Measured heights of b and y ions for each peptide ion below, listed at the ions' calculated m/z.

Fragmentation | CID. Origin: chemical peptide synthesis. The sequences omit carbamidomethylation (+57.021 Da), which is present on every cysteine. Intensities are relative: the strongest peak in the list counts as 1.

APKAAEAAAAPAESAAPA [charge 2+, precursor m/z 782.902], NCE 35
258.145 : 0.04 (y(3))
297.192 : 0.02 (b(3))
329.182 : 0.01 (y(4))
368.229 : 0.03 (b(4))
391.214 : 0.01 (b(9)++)
416.214 : 0.01 (y(5))
439.266 : 0.06 (b(5))
475.259 : 0.01 (b(11)++)
545.257 : 0.15 (y(6))
568.309 : 0.12 (b(6))
575.299 : 0.02 (b(13)++)
616.294 : 0.03 (y(7))
618.815 : 0.21 (b(14)++)
639.346 : 0.22 (b(7))
654.333 : 0.48 (b(15)++)
689.852 : 0.49 (b(16)++)
698.857 : 0.01 (y(16)++)
710.383 : 0.36 (b(8))
713.346 : 0.72 (y(8))
738.378 : 0.34 (b(17)++)
747.383 : 0.17 (y(17)++)
852.457 : 0.97 (b(10))
855.421 : 0.09 (y(10))
926.458 : 0.05 (y(11))
949.510 : 0.03 (b(11))
997.495 : 0.04 (y(12))
1020.547 : 0.04 (b(12))
1126.537 : 0.02 (y(13))
1149.590 : 0.05 (b(13))
1197.575 : 0.01 (y(14))
1236.622 : 0.03 (b(14))
1268.612 : 0.02 (y(15))
1307.659 : 0.21 (b(15))
1378.696 : 1.00 (b(16))

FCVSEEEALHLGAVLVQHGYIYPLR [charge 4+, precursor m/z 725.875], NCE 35
288.203 : 0.02 (y(2))
308.106 : 0.94 (b(2))
331.205 : 0.01 (y(5)++)
340.187 : 0.16 (y(8)+++)
385.256 : 0.09 (y(3))
407.175 : 0.32 (b(3))
441.248 : 0.02 (y(7)++)
453.591 : 0.11 (y(11)+++)
486.614 : 0.02 (y(12)+++)
494.207 : 0.06 (b(4))
509.777 : 0.17 (y(8)++)
510.293 : 0.11 (y(13)+++)
529.300 : 0.02 (y(14)+++)
548.319 : 0.18 (y(4))
566.995 : 0.03 (y(15)+++)
573.806 : 0.06 (y(9)++)
601.761 : 0.21 (b(10)++)
612.681 : 0.51 (y(16)+++)
623.249 : 0.19 (b(5))
623.341 : 0.19 (y(10)++)
650.375 : 0.10 (y(17)+++)
658.303 : 0.11 (b(11)++)
661.403 : 0.24 (y(5))
674.003 : 0.47 (b(18)+++)
674.055 : 0.47 (y(18)+++)
679.883 : 0.27 (y(11)++)
686.814 : 0.06 (b(12)++)
717.069 : 0.71 (y(19)+++)
752.292 : 0.02 (b(6))
764.935 : 0.13 (y(13)++)
771.867 : 0.09 (b(14)++)
785.060 : 0.02 (b(21)+++)
793.446 : 1.00 (y(14)++)
824.466 : 0.12 (y(6))
828.409 : 0.10 (b(15)++)
849.988 : 0.49 (y(15)++)
865.131 : 0.16 (y(23)+++)
871.765 : 0.02 (b(23)+++)
881.335 : 0.40 (b(7))
881.488 : 0.40 (y(7))
909.460 : 0.09 (b(24)+++)
941.972 : 0.04 (b(17)++)
952.372 : 0.07 (b(8))
975.060 : 0.27 (y(17)++)
1010.501 : 0.16 (b(18)++)
1010.578 : 0.16 (y(18)++)
1018.547 : 0.16 (y(8))
1065.456 : 0.05 (b(9))
1120.544 : 0.06 (b(20)++)
1139.621 : 0.08 (y(20)++)
1146.605 : 0.08 (y(9))
1177.086 : 0.04 (b(21)++)
1202.515 : 0.01 (b(10))
1204.142 : 0.02 (y(21)++)
1245.674 : 0.03 (y(10))
1247.658 : 0.04 (y(22)++)
1297.192 : 0.01 (y(23)++)
1315.599 : 0.01 (b(11))
1358.758 : 0.02 (y(11))
1372.620 : 0.01 (b(12))
1443.657 : 0.01 (b(13))
1457.826 : 0.01 (y(12))
1542.726 : 0.01 (b(14))
1585.885 : 0.01 (y(14))
1836.028 : 0.01 (y(16))

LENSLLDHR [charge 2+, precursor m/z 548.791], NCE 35
175.119 : 0.07 (y(1))
243.134 : 0.19 (b(2))
312.178 : 0.68 (y(2))
327.190 : 0.02 (y(5)++)
357.177 : 0.08 (b(3))
370.706 : 0.02 (y(6)++)
427.205 : 0.28 (y(3))
427.728 : 0.80 (y(7)++)
444.209 : 0.07 (b(4))
492.249 : 0.19 (y(8)++)
540.289 : 1.00 (y(4))
557.293 : 0.05 (b(5))
653.373 : 0.32 (y(5))
670.377 : 0.05 (b(6))
740.405 : 0.26 (y(6))
785.404 : 0.11 (b(7))
854.448 : 0.51 (y(7))
922.463 : 0.08 (b(8))
983.490 : 0.03 (y(8))

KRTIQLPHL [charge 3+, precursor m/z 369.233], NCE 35
132.102 : 0.11 (y(1))
143.105 : 0.01 (b(2)++)
183.610 : 0.02 (y(3)++)
193.629 : 0.01 (b(3)++)
240.152 : 0.03 (y(4)++)
250.171 : 0.07 (b(4)++)
269.161 : 0.20 (y(2))
285.203 : 0.01 (b(2))
304.182 : 0.03 (y(5)++)
314.200 : 0.07 (b(5)++)
360.724 : 0.08 (y(6)++)
366.214 : 0.03 (y(3))
386.251 : 0.01 (b(3))
411.248 : 0.03 (y(7)++)
419.269 : 0.07 (b(7)++)
479.298 : 0.60 (y(4))
487.798 : 1.00 (b(8)++)
489.298 : 0.22 (y(8)++)
499.335 : 0.04 (b(4))
607.356 : 0.14 (y(5))
627.394 : 0.01 (b(5))
720.440 : 0.01 (y(6))
740.478 : 0.01 (b(6))
821.488 : 0.01 (y(7))
837.531 : 0.01 (b(7))